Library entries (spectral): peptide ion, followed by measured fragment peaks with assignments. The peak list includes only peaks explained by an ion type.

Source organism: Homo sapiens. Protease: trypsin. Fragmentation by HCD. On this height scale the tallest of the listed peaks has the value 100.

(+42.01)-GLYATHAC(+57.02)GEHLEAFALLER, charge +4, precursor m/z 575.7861
-----
110.0720 | 100 <immonium H>
120.0815 | 25 <immonium F>
136.0763 | 20 <immonium Y>
175.1197 | 38 <y1>
191.1187 | 5 <int(AF-CO)>
195.1136 | 5 <b2-H2O>
215.1395 | 8 <int(LE-CO)>
219.1144 | 8 <int(AF)>
243.1350 | 13 <int(LE)>
249.1600 | 12 <int(LY-CO)>
277.1561 | 9 <int(LY)>
287.1353 | 7 <y2-NH3>
304.1628 | 16 <y2>
413.8468 | 32 <b11^3+>
417.2475 | 41 <y3>
451.5429 | 10 <b12^3+>
494.5557 | 36 <b13^3+>
518.2360 | 24 <b14^3+>
530.3327 | 50 <y4>
551.7364 | 33 <b10^2+>
599.8360 | 6 <y10^2+>
601.3689 | 74 <y5>
620.2668 | 48 <b11^2+>
676.8021 | 5 <b12^2+>
741.3266 | 7 <b13^2+>
748.4380 | 58 <y6>
776.8489 | 10 <b14^2+>
819.4750 | 85 <y7>
930.5058 | 10 <y8-H2O>
948.5181 | 77 <y8>
1061.6042 | 24 <y9>
1102.4731 | 13 <b10>
-----
Certainty: high, 99%

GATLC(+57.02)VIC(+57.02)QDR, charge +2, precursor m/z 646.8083
-----
133.0436 | 12 <immonium C(cam)>
175.1192 | 28 <y1>
187.1445 | 45 <int(TL-CO)>
212.1029 | 31 <b3-H2O>
215.1393 | 14 <int(TL)>
230.1140 | 36 <b3>
232.1117 | 12 <int(C(+57.02)V-CO)>
260.1065 | 10 <int(C(+57.02)V)>
274.1230 | 8 <int(LC(+57.02))>
290.1456 | 7 <y2>
315.2026 | 6 <a4>
325.1890 | 13 <b4-H2O>
343.1960 | 6 <b4>
373.1905 | 4 <int(LC(+57.02)V)>
418.2067 | 11 <y3>
561.2100 | 6 <y4-NH3>
578.2368 | 43 <y4>
584.2894 | 8 <b6-H2O>
691.3190 | 61 <y5>
790.3881 | 57 <y6>
950.4192 | 100 <y7>
1063.4994 | 18 <y8>
-----
Certainty: high, 99%

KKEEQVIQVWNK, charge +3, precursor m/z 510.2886
-----
129.1026 | 100 <b2^2+>
130.0866 | 21 <y1-NH3>
147.1131 | 46 <y1>
159.0919 | 31 <immonium W>
200.1398 | 15 <int(QV-CO)>
228.1349 | 20 <int(QV)>
242.1504 | 27 <int(IQ)>
244.1290 | 14 <y2-NH3>
261.1562 | 62 <y2>
301.1303 | 17 <int(WN)>
341.2194 | 16 <int(QVI)>
447.2355 | 85 <y3>
497.2729 | 16 <b4-H2O>
546.3046 | 64 <y4>
626.3150 | 13 <b5-NH3>
643.3416 | 29 <b5>
657.3373 | 74 <y5-NH3>
674.3624 | 83 <y5>
742.4106 | 69 <b6>
855.4974 | 13 <b7>
-----
Certainty: high, 99%

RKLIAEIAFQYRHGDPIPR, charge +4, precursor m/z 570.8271
-----
120.0814 | 12 <immonium F>
173.0930 | 1 <int(AE-CO)>
175.1195 | 4 <y1>
185.1292 | 2 <int(IA)>
201.0878 | 3 <int(AE)>
255.1458 | 9 <y2-NH3>
272.1726 | 10 <y2>
314.1732 | 2 <int(IAE)>
347.2268 | 1 <b6-H2O^2+>
356.2304 | 4 <b6^2+>
398.2895 | 4 <b3>
412.7730 | 2 <b7^2+>
462.5748 | 2 <y11^3+>
482.3102 | 100 <y4>
483.3778 | 4 <a4>
486.2537 | 2 <y12^3+>
511.3735 | 7 <b4>
554.4156 | 2 <a5>
555.7964 | 6 <y9^2+>
582.4124 | 7 <b5>
600.3312 | 4 <b15^3+>
619.8276 | 7 <y10^2+>
683.4632 | 4 <a6>
693.3586 | 16 <y11^2+>
711.4535 | 27 <b6>
720.3603 | 1 <y12-NH3^2+>
728.8780 | 22 <y12^2+>
785.4235 | 7 <y13^2+>
791.4175 | 2 <y7>
796.5383 | 2 <a7>
824.5387 | 3 <b7>
849.9440 | 4 <y14^2+>
867.5749 | 2 <a8>
885.4545 | 2 <y15^2+>
895.5753 | 5 <b8>
-----
Certainty: high, 99%